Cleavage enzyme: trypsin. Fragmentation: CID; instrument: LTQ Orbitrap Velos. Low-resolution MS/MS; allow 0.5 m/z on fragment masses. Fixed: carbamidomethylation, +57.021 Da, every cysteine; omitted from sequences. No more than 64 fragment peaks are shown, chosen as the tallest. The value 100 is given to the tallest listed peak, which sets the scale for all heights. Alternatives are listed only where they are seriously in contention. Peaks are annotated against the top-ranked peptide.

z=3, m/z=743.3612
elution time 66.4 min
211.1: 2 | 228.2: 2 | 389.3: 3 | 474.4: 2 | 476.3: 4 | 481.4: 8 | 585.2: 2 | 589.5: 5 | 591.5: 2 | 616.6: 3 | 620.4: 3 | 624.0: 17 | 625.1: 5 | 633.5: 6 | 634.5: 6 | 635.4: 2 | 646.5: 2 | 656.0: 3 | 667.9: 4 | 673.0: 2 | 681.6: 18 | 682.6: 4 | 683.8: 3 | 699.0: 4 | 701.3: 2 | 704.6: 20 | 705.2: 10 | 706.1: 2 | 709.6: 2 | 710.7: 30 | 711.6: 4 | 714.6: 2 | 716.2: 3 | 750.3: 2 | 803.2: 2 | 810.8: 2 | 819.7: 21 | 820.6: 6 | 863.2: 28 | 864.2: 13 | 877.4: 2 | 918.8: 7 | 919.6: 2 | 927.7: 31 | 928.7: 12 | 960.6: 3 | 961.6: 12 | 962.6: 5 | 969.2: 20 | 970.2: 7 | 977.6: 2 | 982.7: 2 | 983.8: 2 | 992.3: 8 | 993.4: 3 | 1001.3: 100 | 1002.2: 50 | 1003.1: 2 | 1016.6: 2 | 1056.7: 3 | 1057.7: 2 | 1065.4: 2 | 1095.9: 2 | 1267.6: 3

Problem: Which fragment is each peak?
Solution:
mz,ion
1001.3,y17²⁺
927.7,y16²⁺
710.7,y18³⁺
863.2,y15²⁺
819.7,y14²⁺
704.6,y18-H2O³⁺
681.6,y12²⁺
624.0,y11²⁺
961.6,y9
481.4,y9²⁺
992.3,y17-H2O²⁺
589.5,y6
962.6,y9 M+1
476.3,y5
389.3,y4
1267.6,b10
228.2,b2
977.6,b17²⁺

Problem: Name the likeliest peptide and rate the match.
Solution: VQM[Oxidation]ESYLDREPQFLSGGQK, probability 99%

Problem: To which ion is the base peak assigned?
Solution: mz=1001.3; ion=y17²⁺; description=the last 17 residues (MESYLDREPQFLSGGQK), charge 2+

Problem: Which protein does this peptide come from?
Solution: Energy-coupling factor transporter ATP-binding protein EcfA1 (ecfA1, Q601T5, Mesomycoplasma hyopneumoniae), residues 125 to 143.

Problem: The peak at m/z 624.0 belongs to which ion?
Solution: It is y11²⁺ at m/z 624.0: the last 11 residues (REPQFLSGGQK), charge 2+.